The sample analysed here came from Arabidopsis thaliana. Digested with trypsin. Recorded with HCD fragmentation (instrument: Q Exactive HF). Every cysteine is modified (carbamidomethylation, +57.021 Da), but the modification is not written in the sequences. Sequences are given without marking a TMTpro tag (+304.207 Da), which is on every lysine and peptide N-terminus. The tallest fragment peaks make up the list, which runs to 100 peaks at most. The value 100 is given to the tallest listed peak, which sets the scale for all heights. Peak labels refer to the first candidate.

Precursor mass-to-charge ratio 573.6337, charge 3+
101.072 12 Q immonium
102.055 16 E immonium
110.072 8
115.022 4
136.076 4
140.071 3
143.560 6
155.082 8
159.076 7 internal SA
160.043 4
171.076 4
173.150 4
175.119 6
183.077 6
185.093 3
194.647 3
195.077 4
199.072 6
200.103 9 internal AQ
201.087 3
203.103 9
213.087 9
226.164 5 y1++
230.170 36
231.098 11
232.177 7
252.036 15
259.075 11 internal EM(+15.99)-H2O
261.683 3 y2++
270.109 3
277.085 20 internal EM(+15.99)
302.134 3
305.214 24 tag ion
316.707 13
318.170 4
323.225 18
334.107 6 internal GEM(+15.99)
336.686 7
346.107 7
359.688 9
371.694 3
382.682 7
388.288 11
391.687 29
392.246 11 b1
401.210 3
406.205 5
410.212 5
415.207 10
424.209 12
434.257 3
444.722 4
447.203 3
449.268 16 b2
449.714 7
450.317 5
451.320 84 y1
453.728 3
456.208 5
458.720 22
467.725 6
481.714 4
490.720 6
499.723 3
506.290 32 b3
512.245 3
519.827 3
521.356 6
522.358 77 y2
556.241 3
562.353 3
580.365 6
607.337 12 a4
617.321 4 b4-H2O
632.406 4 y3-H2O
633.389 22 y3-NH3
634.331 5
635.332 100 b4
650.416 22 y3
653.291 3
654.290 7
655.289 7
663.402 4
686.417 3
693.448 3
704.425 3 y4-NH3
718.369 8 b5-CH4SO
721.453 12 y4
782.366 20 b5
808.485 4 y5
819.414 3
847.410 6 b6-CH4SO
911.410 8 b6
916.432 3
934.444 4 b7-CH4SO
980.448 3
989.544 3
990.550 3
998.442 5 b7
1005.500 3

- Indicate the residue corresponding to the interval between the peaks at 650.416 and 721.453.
  Gap of 71.037 observed, consistent with residue mass 71.037 for alanine (A).

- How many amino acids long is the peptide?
  It contains 11 residues.

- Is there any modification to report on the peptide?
  Yes, the peptide carries oxidation on M5.

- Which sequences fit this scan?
  SGGEM(+15.99)ESAQAK (0.99)

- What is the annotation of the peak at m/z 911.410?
  The peak at m/z 911.410 is the ion b6, which here means the first 6 residues (SGGEME), charge 1+.

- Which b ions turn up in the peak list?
  b1, b2, b3, b4, b5, b6 and b7.